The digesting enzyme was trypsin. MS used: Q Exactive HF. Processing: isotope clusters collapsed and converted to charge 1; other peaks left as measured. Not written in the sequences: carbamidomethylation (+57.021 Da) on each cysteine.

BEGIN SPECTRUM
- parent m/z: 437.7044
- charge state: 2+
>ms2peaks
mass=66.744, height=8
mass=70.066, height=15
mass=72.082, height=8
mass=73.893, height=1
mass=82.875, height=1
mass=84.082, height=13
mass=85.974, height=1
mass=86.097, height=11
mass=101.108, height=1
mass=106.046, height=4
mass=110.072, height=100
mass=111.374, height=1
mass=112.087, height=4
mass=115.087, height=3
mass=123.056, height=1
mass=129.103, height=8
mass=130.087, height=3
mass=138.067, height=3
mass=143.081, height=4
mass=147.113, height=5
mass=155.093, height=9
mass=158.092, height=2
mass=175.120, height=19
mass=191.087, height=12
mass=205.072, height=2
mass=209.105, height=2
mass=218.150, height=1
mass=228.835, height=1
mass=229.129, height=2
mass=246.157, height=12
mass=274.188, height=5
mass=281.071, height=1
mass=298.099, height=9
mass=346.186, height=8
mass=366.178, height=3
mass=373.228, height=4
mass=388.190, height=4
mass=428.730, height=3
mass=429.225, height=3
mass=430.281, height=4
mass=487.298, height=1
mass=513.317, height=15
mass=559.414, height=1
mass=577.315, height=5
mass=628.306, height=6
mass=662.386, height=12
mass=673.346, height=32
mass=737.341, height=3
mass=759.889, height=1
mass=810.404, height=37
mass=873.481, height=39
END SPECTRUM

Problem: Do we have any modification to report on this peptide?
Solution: Yes. The peptide carries the following: oxidation on M3.

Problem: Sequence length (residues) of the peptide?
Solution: Its length is 7 residues.

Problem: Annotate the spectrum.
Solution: 175.120 -> y1 +R, 246.157 -> y2 +A, 430.281 -> y4 +AI, 577.315 -> y5 +M[+15.9949], 737.341 -> y6 +C, 298.099 -> b2 +HC, 158.092 -> y1-17, 229.129 -> y2-17, 513.317 -> y5-64, 673.346 -> y6-64, 86.097 -> Imm-L/I, 110.072 -> Imm-H, 112.087 -> Imm-R-17

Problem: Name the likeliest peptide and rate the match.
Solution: {"HCM[+15.9949]AIAR": 0.99}

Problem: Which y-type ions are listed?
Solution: y1, y2, y4, y5 and y6.

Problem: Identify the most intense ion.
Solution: The ion observed at m/z 110.072 is Imm-H. It represents the immonium ion of histidine.

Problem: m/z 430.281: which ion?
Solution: m/z 430.281 represents y4, namely the last 4 residues (AIAR), charge 1+.